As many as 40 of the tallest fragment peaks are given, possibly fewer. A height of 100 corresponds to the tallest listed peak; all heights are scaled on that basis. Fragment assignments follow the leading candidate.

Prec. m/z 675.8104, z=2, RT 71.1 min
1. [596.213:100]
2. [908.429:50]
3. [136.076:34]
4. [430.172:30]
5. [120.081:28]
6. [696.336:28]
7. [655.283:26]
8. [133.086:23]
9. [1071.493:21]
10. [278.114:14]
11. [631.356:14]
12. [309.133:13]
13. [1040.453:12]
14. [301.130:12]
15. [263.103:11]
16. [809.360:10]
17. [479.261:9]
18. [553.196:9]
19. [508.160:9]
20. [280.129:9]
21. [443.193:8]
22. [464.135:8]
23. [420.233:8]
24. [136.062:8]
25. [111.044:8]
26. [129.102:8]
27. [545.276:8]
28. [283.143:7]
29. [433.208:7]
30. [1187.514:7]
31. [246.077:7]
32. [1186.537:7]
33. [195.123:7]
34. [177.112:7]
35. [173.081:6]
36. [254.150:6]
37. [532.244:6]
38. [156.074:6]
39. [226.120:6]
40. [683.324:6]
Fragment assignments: [(908.43, "b8"), (136.08, "imm. Y"), (430.17, "b3"), (120.08, "imm. F"), (696.34, "y6"), (655.28, "b5"), (1071.49, "b9"), (278.11, "int. YN"), (301.13, "b2"), (263.10, "y2-NH3"), (809.36, "b7"), (479.26, "int. PQPGV"), (280.13, "y2"), (443.19, "y3"), (254.15, "int. PGV"), (226.12, "int. PQ")]
Potential peptides:
1) YHEPQPGVYNF [confident]
Modifications: none; Chemical formula: C64H83N15O18; Calculated mass: 1349.6041 Da; Mass error: +1.6 ppm; Bonds covered: 6 of 10; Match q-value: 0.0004; From protein: Beta-galactosidase-1-like protein (GLB1L, Q6UWU2); Organism: Homo sapiens; Measured neutral mass: 1349.606 Da; Stretches of unproven order: Y1-H2, P4-Q5, P6-G7, N10-F11

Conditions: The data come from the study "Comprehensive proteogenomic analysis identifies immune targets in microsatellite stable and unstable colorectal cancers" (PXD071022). Sample source (organism): Homo sapiens. Digestion enzyme: none used. Analysis was carried out on Orbitrap Ascend.